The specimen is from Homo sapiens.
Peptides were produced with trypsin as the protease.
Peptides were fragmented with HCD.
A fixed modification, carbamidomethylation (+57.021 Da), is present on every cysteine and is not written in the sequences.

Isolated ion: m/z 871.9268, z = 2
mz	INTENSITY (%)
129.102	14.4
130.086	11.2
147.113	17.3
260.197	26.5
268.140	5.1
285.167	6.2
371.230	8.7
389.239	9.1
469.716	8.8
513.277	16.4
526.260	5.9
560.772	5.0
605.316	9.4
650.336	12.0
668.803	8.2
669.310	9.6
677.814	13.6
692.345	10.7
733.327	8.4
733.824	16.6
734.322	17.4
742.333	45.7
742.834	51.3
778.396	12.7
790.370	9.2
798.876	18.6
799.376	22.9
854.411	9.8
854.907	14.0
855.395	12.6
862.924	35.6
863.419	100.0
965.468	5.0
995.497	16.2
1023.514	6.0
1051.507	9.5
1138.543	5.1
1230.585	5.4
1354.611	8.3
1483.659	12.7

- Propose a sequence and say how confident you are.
  1. QRVEHQCLSSEELK	98%

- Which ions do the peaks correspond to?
  y1 147.113, y2 260.197, y3 389.239, y5 605.316, y6 692.345, y8 965.468, y10 1230.585, b2 285.167, b4 513.277, b5 650.336, b6 778.396, b7²⁺ 469.716, b8 1051.507, b8²⁺ 526.260, b9 1138.543, b11 1354.611, b11²⁺ 677.814, b12 1483.659, b12²⁺ 742.333, b13²⁺ 798.876, y1-H2O 129.102, y1-NH3 130.086, y3-H2O 371.230, b2-NH3 268.140, b9-H2O²⁺ 560.772, b11-H2O²⁺ 668.803, b12-H2O²⁺ 733.327, b12-NH3²⁺ 733.824, a8 1023.514, parent-H2O²⁺ 862.924, parent-NH3²⁺ 863.419, b11-H2O²⁺ iso1 669.310, b12-NH3²⁺ iso1 734.322, b12²⁺ iso1 742.834, b13²⁺ iso1 799.376

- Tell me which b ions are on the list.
  b2, b4, b5, b6, b7, b8, b9, b11, b12 and b13.

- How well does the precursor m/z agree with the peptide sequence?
  Compared with the calculated m/z (871.9281), the error amounts to -1.5 ppm.